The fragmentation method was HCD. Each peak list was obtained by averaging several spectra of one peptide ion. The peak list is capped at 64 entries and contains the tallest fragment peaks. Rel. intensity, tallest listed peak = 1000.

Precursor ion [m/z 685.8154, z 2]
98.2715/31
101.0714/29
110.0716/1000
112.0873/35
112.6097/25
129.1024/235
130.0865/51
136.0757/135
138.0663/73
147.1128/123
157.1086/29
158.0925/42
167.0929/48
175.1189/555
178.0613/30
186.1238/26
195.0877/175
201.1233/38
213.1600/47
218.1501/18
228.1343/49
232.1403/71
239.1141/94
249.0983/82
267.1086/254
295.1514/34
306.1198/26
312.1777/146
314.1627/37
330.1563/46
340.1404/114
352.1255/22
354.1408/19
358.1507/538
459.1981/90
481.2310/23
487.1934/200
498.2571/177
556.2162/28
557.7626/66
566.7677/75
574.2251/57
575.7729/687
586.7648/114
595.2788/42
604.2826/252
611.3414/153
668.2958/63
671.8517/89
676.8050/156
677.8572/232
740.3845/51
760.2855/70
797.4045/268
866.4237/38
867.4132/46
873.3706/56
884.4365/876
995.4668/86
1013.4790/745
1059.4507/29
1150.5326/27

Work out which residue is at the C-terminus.
It is arginine (R).

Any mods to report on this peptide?
None to report.

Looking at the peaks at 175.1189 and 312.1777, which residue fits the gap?
The gap is 137.0588, which matches histidine (H), residue mass 137.0589.

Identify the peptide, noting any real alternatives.
YGHESGEIWHR
Estimated confidence: almost certain

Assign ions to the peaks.
175.12 is y1 +R, 312.18 is y2 +H, 498.26 is y3 +W, 611.34 is y4 +I, 740.38 is y5 +E, 797.40 is y6 +G, 884.44 is y7 +S, 1013.48 is y8 +E, 1150.53 is y9 +H, 575.77 is y9^2, 604.28 is y10^2 +G, 358.15 is b3 +YGH, 487.19 is b4 +E, 574.23 is b5 +S, 760.29 is b7 +GE, 873.37 is b8 +I, 1059.45 is b9 +W, 157.11 is y1-H2O, 158.09 is y1-NH3, 295.15 is y2-NH3, 481.23 is y3-NH3, 866.42 is y7-H2O, 867.41 is y7-NH3, 995.47 is y8-H2O, 566.77 is y9-H2O^2, 595.28 is y10-H2O^2, 340.14 is b3-H2O, 556.22 is b5-H2O, 330.16 is a3, 459.20 is a4, 676.81 is precursor-H2O^2, 167.09 is internal GH-CO, 195.09 is internal GH, 239.11 is internal HE-CO, 249.10 is internal HE-H2O, 267.11 is internal HE, 354.14 is internal HES, 110.07 is immonium H, 112.09 is immonium R-NH3, 136.08 is immonium Y

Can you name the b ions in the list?
b3, b4, b5, b7, b8 and b9.

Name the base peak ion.
m/z 110.0716 = immonium H; the immonium ion of histidine.

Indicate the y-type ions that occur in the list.
y1, y2, y3, y4, y5, y6, y7, y8, y9 and y10.

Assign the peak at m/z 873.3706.
The peak at m/z 873.3706 is assigned to b8, which represents the first 8 residues (YGHESGEI), charge 1+.